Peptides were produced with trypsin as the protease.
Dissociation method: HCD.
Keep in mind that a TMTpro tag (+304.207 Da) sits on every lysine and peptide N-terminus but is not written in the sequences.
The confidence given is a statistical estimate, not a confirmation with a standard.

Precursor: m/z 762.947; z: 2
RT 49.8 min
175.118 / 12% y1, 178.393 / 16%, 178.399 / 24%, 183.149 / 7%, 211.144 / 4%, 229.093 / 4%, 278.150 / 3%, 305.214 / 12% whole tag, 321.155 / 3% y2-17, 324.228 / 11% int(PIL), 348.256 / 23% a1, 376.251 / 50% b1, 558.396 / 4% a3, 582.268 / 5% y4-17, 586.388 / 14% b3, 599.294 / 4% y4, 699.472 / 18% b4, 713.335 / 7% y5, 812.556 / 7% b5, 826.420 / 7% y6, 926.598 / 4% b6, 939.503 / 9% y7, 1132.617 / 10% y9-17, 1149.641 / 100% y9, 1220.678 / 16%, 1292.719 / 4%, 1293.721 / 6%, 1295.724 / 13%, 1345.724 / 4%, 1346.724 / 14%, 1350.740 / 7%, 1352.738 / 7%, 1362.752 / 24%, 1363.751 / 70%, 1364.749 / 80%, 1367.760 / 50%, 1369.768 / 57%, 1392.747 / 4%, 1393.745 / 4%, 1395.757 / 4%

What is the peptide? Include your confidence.
APILLNNFYR
Reliability: firm, 99%

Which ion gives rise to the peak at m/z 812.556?
The peak at m/z 812.556 is assigned to b5, which represents the first 5 residues (APILL), charge 1+.